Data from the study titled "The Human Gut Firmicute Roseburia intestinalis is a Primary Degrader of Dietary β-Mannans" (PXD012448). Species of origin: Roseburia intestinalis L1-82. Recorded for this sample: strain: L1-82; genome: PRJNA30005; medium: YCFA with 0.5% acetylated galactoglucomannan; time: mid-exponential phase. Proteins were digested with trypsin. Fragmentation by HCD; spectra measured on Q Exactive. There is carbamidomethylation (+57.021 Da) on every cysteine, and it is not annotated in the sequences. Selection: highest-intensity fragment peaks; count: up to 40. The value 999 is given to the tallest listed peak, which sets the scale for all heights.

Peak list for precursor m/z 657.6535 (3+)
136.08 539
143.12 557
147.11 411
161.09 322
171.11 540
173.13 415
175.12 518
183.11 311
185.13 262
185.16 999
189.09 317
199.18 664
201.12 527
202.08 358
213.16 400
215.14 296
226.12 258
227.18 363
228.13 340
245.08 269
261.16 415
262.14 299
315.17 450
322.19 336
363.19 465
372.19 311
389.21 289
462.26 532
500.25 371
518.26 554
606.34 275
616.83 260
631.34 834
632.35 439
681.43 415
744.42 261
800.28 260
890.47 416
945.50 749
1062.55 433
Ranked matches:
#1 TSDEYGM[+15.9949]LLSNLLEQNK | 0.99
Modified residues: oxidation on M7
Calculated mass: 1969.9303 Da
Explained intensity: 36%
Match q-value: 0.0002
Protein: Type III pantothenate kinase (coaX, C7G5P8)
Precursor neutral mass: 1969.939 Da
Assignments: 136.08 (imm Y); 147.11 (y1); 161.09 (a2); 189.09 (b2); 261.16 (y2); 315.17 (int. LSN); 372.19 (y3-NH3); 389.21 (y3); 500.25 (y4-H2O); 518.26 (y4); 631.34 (y5); 744.42 (y6); 800.28 (b7); 945.50 (y8)
Another precursor seems to contribute: VLGGLGIAILSTNQGIVTDK, charge 3, m/z 657.05; its peaks: 213.16 (b2); 262.14 (y2); 363.19 (y3); 462.26 (y4); 681.43 (b8); 1062.55 (y10)